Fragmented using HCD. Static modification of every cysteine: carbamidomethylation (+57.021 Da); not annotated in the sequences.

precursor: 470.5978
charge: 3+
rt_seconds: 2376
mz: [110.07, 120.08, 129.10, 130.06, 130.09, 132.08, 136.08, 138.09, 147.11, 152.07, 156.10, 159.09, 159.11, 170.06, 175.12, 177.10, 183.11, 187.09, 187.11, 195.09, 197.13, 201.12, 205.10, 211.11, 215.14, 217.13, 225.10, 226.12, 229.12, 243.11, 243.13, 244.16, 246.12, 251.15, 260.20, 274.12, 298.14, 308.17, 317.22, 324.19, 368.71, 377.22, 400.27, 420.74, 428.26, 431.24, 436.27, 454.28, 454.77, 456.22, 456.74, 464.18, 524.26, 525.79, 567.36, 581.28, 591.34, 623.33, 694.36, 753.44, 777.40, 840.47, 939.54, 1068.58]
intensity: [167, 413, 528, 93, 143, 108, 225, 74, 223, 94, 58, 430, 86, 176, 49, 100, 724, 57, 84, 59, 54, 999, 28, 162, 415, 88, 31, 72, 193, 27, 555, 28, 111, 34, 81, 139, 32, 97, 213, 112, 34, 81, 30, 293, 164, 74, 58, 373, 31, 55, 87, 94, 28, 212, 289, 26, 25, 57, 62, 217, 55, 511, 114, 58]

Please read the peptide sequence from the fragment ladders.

The precursor m/z of 470.5978 at charge 3+ translates to a neutral mass of 1408.772 Da.

y series, C-terminal residue first, counted from water plus a proton (19.018):
y1 147.11: +128.09 = K
y2 260.20: +113.09 = L/I
y3 317.22: +57.02 = G
y4 454.28: +137.06 = H
y5 567.36: +113.08 = L/I
y6 753.44: +186.08 = W
y7 840.47: +87.03 = S
y8 939.54: +99.07 = V
y9 1068.58: +129.04 = E
From the last y ion up to MH+: 341.20 = an open gap

Putting the steps together: [341.20]EVSWLHGLK. This is not a full sequence. Any L could be I.

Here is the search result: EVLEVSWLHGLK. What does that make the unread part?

341.20 = EVL (calculated 341.195)
Peptide mass: 1408.771 Da (calculated).

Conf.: 99%
Assigned peaks:
y(1): 147.11
y(2): 260.20
y(3): 317.22
y(3)²⁺: 159.11
y(4): 454.28
y(5): 567.36
y(6): 753.44
y(6)²⁺: 377.22
y(7): 840.47
y(7)²⁺: 420.74
y(8): 939.54
y(9): 1068.58
y(10)²⁺: 591.34
b(2): 229.12
y(1)-H2O: 129.10
y(1)-NH3: 130.09
y(4)-H2O: 436.27
y(6)-NH3²⁺: 368.71
y(9)-H2O²⁺: 525.79
b(2)-H2O: 211.11
b(3)-H2O: 324.19
b(11)-H2O²⁺: 623.33
a(2): 201.12
internal-VS: 187.11
internal-HG: 195.09
internal-LE-CO: 215.14
internal-LE: 243.13
internal-SW-CO: 246.12
internal-LH: 251.15
internal-SW: 274.12
internal-LHG: 308.17
internal-SWLH: 524.26
imm. H: 110.07
imm. W: 159.09